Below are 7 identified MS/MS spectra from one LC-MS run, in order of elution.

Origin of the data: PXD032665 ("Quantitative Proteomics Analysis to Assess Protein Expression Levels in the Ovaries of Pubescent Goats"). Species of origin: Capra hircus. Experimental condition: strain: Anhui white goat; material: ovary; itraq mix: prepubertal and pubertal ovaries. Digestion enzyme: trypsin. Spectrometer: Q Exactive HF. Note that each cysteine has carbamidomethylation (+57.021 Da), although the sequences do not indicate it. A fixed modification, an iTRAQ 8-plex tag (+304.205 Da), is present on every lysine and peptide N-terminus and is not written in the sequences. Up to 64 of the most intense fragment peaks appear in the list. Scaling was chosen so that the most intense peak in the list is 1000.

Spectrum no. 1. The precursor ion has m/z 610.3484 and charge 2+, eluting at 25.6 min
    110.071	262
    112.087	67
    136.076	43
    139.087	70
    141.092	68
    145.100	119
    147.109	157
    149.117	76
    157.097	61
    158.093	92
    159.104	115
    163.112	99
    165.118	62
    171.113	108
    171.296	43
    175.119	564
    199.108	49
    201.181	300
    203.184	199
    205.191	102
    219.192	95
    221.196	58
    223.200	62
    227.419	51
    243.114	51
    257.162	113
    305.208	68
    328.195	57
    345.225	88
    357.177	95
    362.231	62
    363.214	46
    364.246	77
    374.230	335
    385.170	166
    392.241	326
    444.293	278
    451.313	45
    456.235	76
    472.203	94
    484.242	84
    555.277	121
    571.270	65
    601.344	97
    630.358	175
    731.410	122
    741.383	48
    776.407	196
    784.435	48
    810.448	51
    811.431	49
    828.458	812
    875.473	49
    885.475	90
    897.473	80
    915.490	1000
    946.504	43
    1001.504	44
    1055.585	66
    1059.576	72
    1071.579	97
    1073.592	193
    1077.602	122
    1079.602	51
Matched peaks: 175.119 (y1 +R); 345.225 (y3 +AV); 444.293 (y4 +V); 630.358 (y6 +GE); 731.410 (y7 +T); 828.458 (y8 +P); 392.241 (b1 +S); 776.407 (b5); 875.473 (b6 +V); 946.504 (b7 +A); 158.093 (y1-17); 257.162 (y2-17); 328.195 (y3-17); 810.448 (y8-18); 811.431 (y8-17); 364.246 (a1); 601.344 (parent-18^2); 357.177 (internal GEVA); 385.170 (internal PTGE); 484.242 (internal PTGEV); 555.277 (internal PTGEVA); 112.087 (imm. R-17)
Match: SPTGEVAVR (0.99)
Mass error: -4.3 ppm
Stretches of unproven order: G4-E5

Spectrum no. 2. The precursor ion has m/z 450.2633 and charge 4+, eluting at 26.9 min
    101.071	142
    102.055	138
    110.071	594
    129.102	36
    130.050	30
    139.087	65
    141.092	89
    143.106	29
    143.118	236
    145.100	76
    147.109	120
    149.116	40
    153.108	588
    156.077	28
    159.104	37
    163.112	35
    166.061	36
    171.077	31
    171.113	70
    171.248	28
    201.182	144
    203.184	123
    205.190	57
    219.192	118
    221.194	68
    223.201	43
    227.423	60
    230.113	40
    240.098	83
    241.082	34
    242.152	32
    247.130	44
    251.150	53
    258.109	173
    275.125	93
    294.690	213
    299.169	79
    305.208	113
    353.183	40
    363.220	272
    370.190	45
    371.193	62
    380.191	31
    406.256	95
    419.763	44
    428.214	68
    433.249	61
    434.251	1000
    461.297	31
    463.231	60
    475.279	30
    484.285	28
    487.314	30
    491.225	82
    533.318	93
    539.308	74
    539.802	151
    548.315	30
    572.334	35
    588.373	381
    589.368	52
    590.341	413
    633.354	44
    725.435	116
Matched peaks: 588.373 (y2 +HK); 294.690 (y2^2); 725.435 (y3 +H); 363.220 (y3^2); 419.763 (y4^2 +I); 484.285 (y5^2 +E); 548.315 (y6^2 +Q); 434.251 (b1 +E); 533.318 (b2 +V); 590.341 (b3 +G); 475.279 (y5-18^2); 539.308 (y6-18^2); 539.802 (y6-17^2); 572.334 (b3-18); 406.256 (a1); 143.118 (internal GI-28); 171.113 (internal GI); 230.113 (internal QE-28); 240.098 (internal QE-18); 247.130 (internal HH-28); 251.150 (internal IH); 258.109 (internal QE); 275.125 (internal HH); 299.169 (internal GIQ); 353.183 (internal IQE-18); 371.193 (internal IQE); 380.191 (internal EIH); 428.214 (internal GIQE); 101.071 (imm. Q); 102.055 (imm. E); 110.071 (imm. H)
Match: EVGIQEIHHK (0.99)
Mass error: -6.5 ppm
Stretches of unproven order: H9-K10

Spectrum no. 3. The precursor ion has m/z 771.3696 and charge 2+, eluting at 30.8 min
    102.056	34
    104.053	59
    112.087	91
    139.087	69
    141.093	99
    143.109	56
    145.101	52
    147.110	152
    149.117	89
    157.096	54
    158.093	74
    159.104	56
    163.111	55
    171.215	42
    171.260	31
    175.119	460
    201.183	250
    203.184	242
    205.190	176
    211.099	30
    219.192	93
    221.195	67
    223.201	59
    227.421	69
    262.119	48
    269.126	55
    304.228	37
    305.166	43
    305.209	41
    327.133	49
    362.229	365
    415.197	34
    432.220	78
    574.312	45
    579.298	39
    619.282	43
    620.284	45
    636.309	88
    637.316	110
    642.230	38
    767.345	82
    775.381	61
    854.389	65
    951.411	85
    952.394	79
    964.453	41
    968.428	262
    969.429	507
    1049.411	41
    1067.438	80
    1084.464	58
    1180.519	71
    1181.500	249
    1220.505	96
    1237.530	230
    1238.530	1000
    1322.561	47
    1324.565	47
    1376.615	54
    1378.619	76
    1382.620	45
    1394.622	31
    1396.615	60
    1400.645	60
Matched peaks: 175.119 (y1 +R); 432.220 (y4 +GAE); 579.298 (y5 +F); 636.309 (y6 +G); 767.345 (y7 +M); 854.389 (y8 +S); 968.428 (y9 +N); 1180.519 (y11 +PD); 362.229 (b1 +G); 574.312 (b3 +PD); 775.381 (b5 +NS); 158.093 (y1-17); 415.197 (y4-17); 619.282 (y6-17); 951.411 (y9-17); 262.119 (internal GFG); 102.056 (imm. E); 104.053 (imm. M); 112.087 (imm. R-17)
Match: GPDNSMGFGAER (0.99)
Mass error: -0.0 ppm
Stretches of unproven order: P2-D3, G9-E11

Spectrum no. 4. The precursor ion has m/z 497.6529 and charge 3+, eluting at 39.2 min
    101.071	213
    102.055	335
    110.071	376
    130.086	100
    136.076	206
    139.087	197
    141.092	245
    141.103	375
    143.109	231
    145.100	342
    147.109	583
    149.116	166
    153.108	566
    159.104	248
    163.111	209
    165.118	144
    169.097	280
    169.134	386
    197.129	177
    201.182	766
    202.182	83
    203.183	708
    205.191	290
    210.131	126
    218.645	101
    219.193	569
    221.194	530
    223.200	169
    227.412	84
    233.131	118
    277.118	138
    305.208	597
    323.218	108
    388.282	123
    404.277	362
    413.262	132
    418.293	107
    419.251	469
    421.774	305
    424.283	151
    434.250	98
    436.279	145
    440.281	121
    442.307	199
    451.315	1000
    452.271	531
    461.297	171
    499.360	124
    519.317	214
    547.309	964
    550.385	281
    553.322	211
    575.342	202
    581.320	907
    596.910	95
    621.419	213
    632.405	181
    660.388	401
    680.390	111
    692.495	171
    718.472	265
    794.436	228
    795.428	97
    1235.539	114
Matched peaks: 451.315 (y1 +K); 550.385 (y2 +V); 621.419 (y3 +A); 718.472 (y4 +P); 419.251 (b1 +N); 547.309 (b2 +Q); 660.388 (b3 +L); 519.317 (a2); 101.071 (imm. Q); 305.208 (whole tag)
Match: NQLLPAVK (0.99)
Mass error: -4.9 ppm
Stretches of unproven order: none

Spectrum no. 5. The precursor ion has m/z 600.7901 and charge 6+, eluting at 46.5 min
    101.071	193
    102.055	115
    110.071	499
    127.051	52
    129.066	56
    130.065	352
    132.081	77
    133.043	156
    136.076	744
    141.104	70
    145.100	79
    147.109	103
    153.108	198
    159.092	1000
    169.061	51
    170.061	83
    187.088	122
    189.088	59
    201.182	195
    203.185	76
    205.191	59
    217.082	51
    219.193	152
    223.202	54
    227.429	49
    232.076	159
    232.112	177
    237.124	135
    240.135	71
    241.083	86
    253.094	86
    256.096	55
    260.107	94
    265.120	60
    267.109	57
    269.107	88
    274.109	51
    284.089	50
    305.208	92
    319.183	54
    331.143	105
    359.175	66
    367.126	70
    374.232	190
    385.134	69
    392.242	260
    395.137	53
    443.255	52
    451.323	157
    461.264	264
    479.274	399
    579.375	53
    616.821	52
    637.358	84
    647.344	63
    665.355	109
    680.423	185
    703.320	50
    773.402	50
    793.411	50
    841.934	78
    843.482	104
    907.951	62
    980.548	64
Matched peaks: 451.323 (y1 +K); 579.375 (y2 +Q); 680.423 (y3 +T); 843.482 (y4 +Y); 980.548 (y5 +H); 392.242 (b1 +S); 479.274 (b2 +S); 665.355 (b3 +W); 793.411 (b4 +Q); 461.264 (b2-18); 647.344 (b3-18); 637.358 (a3); 189.088 (internal DT-28); 217.082 (internal DT); 232.076 (internal AC); 232.112 (internal CV-28); 260.107 (internal CV); 267.109 (internal HE); 269.107 (internal MH); 331.143 (internal ACV); 359.175 (internal CVV); 395.137 (internal YAC); 101.071 (imm. Q); 102.055 (imm. E); 110.071 (imm. H); 133.043 (imm. C(cam)); 136.076 (imm. Y); 159.092 (imm. W)
Match: SSWQEGDTYACVVMHEALHNHYTQK (0.90)
Mass error: -5.9 ppm
Stretches of unproven order: E5-N20

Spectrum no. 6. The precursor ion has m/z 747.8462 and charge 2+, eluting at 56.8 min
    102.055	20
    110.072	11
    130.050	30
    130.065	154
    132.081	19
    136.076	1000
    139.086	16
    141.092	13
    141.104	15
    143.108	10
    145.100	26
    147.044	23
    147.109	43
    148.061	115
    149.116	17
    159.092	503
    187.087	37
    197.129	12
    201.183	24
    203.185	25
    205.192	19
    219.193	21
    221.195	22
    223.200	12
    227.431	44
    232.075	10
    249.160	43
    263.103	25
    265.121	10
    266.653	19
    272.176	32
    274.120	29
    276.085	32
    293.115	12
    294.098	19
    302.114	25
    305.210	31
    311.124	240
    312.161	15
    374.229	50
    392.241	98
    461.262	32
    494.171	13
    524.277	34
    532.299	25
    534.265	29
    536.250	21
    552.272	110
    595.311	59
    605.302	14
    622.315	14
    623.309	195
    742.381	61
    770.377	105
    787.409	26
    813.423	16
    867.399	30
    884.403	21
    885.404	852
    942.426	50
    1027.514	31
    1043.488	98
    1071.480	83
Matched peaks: 148.061 (y1 +E); 311.124 (y2 +Y); 392.241 (b1 +S); 552.272 (b2 +C); 623.309 (b3 +A); 770.377 (b4 +F); 885.404 (b5 +D); 1071.480 (b6 +W); 130.050 (y1-18); 293.115 (y2-18); 534.265 (b2-18); 605.302 (b3-18); 867.399 (b5-18); 524.277 (a2); 595.311 (a3); 742.381 (a4); 1043.488 (a6); 232.075 (internal CA); 263.103 (internal FD); 302.114 (internal DW); 494.171 (internal CAFD); 102.055 (imm. E); 136.076 (imm. Y); 159.092 (imm. W); 305.210 (whole tag)
Match: SCAFDWIYE (0.99)
Mass error: -1.7 ppm
Organism: Capra hircus
Stretches of unproven order: none

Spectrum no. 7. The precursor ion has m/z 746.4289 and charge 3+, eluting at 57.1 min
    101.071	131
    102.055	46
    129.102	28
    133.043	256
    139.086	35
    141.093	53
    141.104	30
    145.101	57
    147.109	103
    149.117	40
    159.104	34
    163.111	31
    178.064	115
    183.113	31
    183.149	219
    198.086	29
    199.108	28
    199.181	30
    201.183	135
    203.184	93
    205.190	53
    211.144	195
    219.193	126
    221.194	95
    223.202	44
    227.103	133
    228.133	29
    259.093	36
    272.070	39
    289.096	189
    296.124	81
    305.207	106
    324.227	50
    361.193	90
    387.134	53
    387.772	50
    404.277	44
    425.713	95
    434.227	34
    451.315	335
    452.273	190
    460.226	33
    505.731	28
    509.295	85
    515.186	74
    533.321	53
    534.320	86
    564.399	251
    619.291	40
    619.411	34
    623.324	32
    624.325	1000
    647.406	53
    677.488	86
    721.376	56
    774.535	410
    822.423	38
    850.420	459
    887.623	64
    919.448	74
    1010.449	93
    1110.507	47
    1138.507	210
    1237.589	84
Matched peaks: 451.315 (y1 +K); 564.399 (y2 +L); 677.488 (y3 +L); 774.535 (y4 +P); 387.772 (y4^2); 887.623 (y5 +L); 452.273 (b1 +F); 509.295 (b2 +G); 624.325 (b3 +D); 721.376 (b4 +P); 850.420 (b5 +E); 1010.449 (b6 +C); 1138.507 (b7 +Q); 1237.589 (b8 +V); 822.423 (a5); 1110.507 (a7); 183.149 (internal LP-28); 199.108 (internal PE-28); 211.144 (internal LP); 227.103 (internal PE); 228.133 (internal QV); 289.096 (internal CQ); 324.227 (internal ILP); 515.186 (internal PECQ); 101.071 (imm. Q); 102.055 (imm. E); 133.043 (imm. C(cam))
Match: FGDPECQVILPLLK (0.99)
Mass error: -4.6 ppm
Stretches of unproven order: none